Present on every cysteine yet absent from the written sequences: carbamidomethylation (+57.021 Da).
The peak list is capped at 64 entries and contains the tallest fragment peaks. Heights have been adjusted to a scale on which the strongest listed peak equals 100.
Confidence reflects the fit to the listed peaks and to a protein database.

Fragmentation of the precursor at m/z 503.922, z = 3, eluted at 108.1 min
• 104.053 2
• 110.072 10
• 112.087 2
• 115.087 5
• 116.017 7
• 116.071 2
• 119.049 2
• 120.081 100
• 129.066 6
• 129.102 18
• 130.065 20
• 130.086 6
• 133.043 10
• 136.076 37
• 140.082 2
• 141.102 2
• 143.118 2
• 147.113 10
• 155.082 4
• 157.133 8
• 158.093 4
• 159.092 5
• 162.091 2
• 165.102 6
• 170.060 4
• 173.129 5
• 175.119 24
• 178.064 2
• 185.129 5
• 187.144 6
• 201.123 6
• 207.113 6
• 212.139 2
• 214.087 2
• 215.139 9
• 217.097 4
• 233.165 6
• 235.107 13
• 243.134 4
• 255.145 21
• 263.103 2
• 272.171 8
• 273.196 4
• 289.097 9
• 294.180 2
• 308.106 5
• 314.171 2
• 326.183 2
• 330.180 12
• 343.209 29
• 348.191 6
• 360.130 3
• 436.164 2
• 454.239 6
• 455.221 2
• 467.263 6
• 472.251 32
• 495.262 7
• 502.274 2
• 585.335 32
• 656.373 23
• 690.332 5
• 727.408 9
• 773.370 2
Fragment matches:
m/z 175.119: y1+
m/z 272.171: y2+
m/z 343.209: y3+
m/z 472.251: y4+
m/z 585.335: y5+
m/z 656.373: y6+
m/z 727.408: y7+
m/z 235.107: b2+
m/z 348.191: b3+
m/z 495.262: b4+
m/z 158.093: y1-NH3+
m/z 255.145: y2-NH3+
m/z 326.183: y3-NH3+
m/z 454.239: y4-H2O+
m/z 455.221: y4-NH3+
m/z 217.097: b2-H2O+
m/z 330.180: b3-H2O+
m/z 207.113: a2+
m/z 467.263: a4+
m/z 157.133: internal AL-CO
m/z 173.129: internal SL-CO
m/z 185.129: internal AL
m/z 201.123: internal SL
m/z 215.139: internal LE-CO
m/z 243.134: internal LE
m/z 289.097: internal CQ
m/z 308.106: internal FC
m/z 314.171: internal ALE
m/z 360.130: internal CQA
m/z 436.164: internal FCQ
m/z 112.087: imm R-NH3
m/z 120.081: imm F
m/z 133.043: imm C(cam)
Top candidate: FSLFCQAALEAPR
Posterior probability: 0.99
Competing matches: n/a
Modified residues: only the fixed ones; Calculated monoisotopic mass: 1508.7446 Da; Cleavages seen: 10 of 12; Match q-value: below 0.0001; Measured neutral mass: 1508.744 Da; Order not fixed by the main ion series: F1-S2, C5-Q6

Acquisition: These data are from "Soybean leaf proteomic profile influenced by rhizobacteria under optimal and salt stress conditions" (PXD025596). The sample under study is from Glycine max. Soybean seeds were inoculated with the rhizobacteria Rhizobium sp. SL42, Hydrogenophaga sp. SL48, or both, with or without Bradyrhizobium japonicum, and grown under optimal or 150 mM NaCl conditions. Leaf proteomes were compared between inoculated and control plants to study growth promotion and salt stress responses. Experimental condition: material: leaf; setting: growth chamber, vermiculite; time: 28 days after planting. Proteins were digested with trypsin. Measurements were performed with Q Exactive HF as the instrument.